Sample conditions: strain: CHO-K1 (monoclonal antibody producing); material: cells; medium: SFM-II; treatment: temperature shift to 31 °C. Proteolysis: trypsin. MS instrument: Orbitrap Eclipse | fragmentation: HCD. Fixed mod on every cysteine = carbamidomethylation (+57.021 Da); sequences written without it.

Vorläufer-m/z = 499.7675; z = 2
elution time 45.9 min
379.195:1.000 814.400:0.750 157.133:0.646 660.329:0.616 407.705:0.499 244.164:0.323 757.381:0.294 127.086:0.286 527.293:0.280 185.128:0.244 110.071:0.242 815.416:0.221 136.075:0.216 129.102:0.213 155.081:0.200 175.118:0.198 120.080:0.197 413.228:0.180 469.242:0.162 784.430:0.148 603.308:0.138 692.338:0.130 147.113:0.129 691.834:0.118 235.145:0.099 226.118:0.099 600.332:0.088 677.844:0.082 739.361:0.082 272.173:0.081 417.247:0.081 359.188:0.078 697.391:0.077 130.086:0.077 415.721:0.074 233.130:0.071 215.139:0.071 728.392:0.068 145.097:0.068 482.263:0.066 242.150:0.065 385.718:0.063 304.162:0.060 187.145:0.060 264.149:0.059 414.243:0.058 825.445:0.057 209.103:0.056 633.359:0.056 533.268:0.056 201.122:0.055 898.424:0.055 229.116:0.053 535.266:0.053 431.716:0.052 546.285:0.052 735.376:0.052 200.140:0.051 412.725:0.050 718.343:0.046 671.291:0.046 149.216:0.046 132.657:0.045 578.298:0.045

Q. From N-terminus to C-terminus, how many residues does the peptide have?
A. Number of residues: 10.

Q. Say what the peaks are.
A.
y(1)	175.12
y(2)	304.16
y(3)	417.25
y(4)	546.29
y(5)	603.31
y(6)	660.33
y(7)	757.38
y(7)^2+	379.20
y(8)	814.40
y(8)^2+	407.71
b(2)	185.13
b(3)	242.15
a(2)	157.13
internal GP-CO	127.09
internal GP	155.08

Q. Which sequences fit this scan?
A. {"ALGPGGELER": "secure"}

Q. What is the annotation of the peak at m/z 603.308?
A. The peak at m/z 603.308 is y(5): the last 5 residues (GELER), charge 1+.